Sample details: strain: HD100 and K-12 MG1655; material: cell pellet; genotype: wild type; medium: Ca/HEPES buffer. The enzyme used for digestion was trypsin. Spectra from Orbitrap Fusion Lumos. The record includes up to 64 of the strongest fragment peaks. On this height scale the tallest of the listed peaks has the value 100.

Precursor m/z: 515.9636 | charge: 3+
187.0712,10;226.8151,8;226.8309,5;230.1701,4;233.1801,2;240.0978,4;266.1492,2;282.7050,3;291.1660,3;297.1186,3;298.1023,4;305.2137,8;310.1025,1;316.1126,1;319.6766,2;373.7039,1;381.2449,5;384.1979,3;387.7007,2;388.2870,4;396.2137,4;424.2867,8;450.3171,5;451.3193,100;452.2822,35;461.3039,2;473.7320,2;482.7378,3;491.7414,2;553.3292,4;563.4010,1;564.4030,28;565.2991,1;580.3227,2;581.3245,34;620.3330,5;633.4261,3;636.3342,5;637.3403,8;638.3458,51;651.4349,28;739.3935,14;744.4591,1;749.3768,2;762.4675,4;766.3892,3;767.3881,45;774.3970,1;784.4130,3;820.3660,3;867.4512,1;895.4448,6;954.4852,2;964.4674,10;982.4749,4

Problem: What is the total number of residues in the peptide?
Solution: Number of residues: 8.

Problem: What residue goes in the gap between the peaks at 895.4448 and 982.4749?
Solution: It works out to 87.0301, which fits serine (S) (residue mass 87.0320).

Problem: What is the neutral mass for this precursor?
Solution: Using (m/z − 1.00728) × 3, the mass is 1544.869 Da.

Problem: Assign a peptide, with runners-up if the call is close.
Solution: [+304.2071]-FEGEQSLK[+304.2071], firm, 99%

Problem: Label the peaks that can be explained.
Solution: 187.07 (int. EG), 282.71 (y2++), 298.10 (int. EGE-H2O), 305.21 (cleaved tag), 316.11 (int. EGE), 381.24 (y4-H2O++), 424.29 (a1), 451.32 (y1), 452.28 (b1), 553.33 (a2), 564.40 (y2), 581.32 (b2), 620.33 (b3-H2O), 633.43 (y3-H2O), 638.35 (b3), 651.43 (y3), 739.39 (a4), 749.38 (b4-H2O), 762.47 (y4-NH3), 767.39 (b4), 867.45 (a5), 895.44 (b5), 954.49 (a6), 964.47 (b6-H2O), 982.47 (b6)

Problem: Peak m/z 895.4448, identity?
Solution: The annotation at m/z 895.4448 is b5, which stands for the first 5 residues (FEGEQ), charge 1+.

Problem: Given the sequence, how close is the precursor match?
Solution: Using the theoretical m/z of 515.9638, one obtains an error of -0.4 ppm.

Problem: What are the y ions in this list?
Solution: y1, y2 and y3.